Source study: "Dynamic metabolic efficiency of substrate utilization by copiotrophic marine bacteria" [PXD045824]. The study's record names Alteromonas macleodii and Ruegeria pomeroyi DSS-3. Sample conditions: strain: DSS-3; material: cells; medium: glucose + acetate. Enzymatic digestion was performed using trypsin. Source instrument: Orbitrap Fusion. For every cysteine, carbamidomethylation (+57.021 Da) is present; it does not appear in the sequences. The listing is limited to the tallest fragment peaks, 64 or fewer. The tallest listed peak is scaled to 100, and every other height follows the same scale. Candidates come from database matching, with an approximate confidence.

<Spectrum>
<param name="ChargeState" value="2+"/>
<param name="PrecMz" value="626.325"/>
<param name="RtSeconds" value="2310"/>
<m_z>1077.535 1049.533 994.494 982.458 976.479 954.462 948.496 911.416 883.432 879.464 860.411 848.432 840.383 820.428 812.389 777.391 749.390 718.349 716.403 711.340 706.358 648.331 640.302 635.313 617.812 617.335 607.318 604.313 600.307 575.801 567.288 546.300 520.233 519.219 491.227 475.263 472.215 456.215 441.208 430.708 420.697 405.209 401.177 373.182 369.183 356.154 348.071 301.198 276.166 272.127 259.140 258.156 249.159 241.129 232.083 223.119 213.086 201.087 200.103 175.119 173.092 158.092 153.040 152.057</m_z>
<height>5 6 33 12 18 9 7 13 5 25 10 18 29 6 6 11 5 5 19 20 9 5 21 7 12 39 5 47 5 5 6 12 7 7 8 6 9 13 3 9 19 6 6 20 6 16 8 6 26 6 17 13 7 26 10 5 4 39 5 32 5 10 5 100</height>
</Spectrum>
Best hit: TRDYVAAAQTR
Chance of being right: 99%
PTMs: none
Formula: C52H86N18O18
Explained intensity: 48%
Cleavages seen: 10 of 10
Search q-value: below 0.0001
Protein's organism: Ruegeria pomeroyi
Precursor neutral mass: 1250.635 Da
Stretches of unproven order: none
Assignments:
617.335 → y6
994.494 → y9
175.119 → y1
241.129 → b2-NH3
276.166 → y2
879.464 → y8
373.182 → b3
716.403 → y7
976.479 → b9
848.432 → b8
259.140 → y2-NH3
356.154 → b3-NH3
258.156 → b2
546.300 → y5
617.812 → p-NH3²⁺
777.391 → b7
158.092 → y1-NH3
706.358 → b6
519.219 → b4-NH3
635.313 → b5
820.428 → a8
567.288 → y10-NH3²⁺
475.263 → y4
1049.533 → a10
600.307 → y6-NH3
575.801 → y10²⁺
607.318 → a5
749.390 → a7
1077.535 → b10
200.103 → int. AQ